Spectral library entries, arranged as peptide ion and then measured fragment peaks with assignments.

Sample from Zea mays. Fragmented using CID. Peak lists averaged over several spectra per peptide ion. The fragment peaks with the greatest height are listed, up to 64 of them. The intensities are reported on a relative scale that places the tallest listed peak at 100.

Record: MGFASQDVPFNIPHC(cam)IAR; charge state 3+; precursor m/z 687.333
243.115   9
336.133   20 <b3>
359.166   9 <int. PFN>
374.166   8
377.187   10 <y6^2+>
379.172   8
395.147   8 <int. PHC(cam)>
402.158   10 <int. ASQD>
409.209   16
431.186   8
448.744   20
483.241   8
523.228   8
533.260   15
598.315   14
612.812   41 <y10^2+>
646.345   54
648.324   8
650.999   17
651.342   12
653.326   36
653.842   9 <y11-NH3^2+>
656.318   14 <y5>
662.346   16 <y11^2+>
671.290   12
676.327   13
682.329   12
682.687   24
682.883   9
692.329   9
700.322   16
709.873   9
737.281   12 <b7>
753.374   100 <y6>
755.364   10
759.429   51
764.410   12
766.411   12
775.374   16 <y13-NH3^2+>
775.890   11
791.329   9
797.358   11
814.383   20
818.330   8 <b8-H2O>
827.399   32 <y14^2+>
828.427   38
828.940   14
836.346   15 <b8>
862.921   8 <y15^2+>
863.907   8
866.449   10 <y7>
896.489   23
896.977   10
897.467   8
901.423   10
924.946   13
965.462   8
980.493   13 <y8>
1014.495   10
1016.376   8
1055.510   10
1127.564   8 <y9>
1168.610   11
1224.629   15 <y10>
Probability: 99%

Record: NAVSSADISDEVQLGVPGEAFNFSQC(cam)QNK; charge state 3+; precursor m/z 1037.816
285.151   7 <b3>
355.155   7 <b4-NH3>
372.184   10 <b4>
530.248   5 <b6>
549.236   9 <y4>
616.263   7 <int. PGEAFN>
645.277   7 <b7>
658.795   9
677.292   6 <y5>
715.333   9
729.325   4
743.844   31
755.323   9 <y13-NH3^2+>
758.355   18 <b8>
763.828   100 <y13^2+>
779.382   5
793.376   19
793.880   23
813.360   8 <y14^2+>
828.395   9
841.874   8 <y15^2+>
898.416   9 <y16^2+>
911.389   6 <y7>
962.942   8
1003.471   11 <y18-NH3^2+>
1004.139   8
1025.434   5 <y8>
1033.471   7
1039.800   7
1172.488   7 <y9>
1178.023   6
1188.521   10 <b12>
1190.517   4
1526.654   12 <y13>
1585.754   6 <b16>
Probability: 99%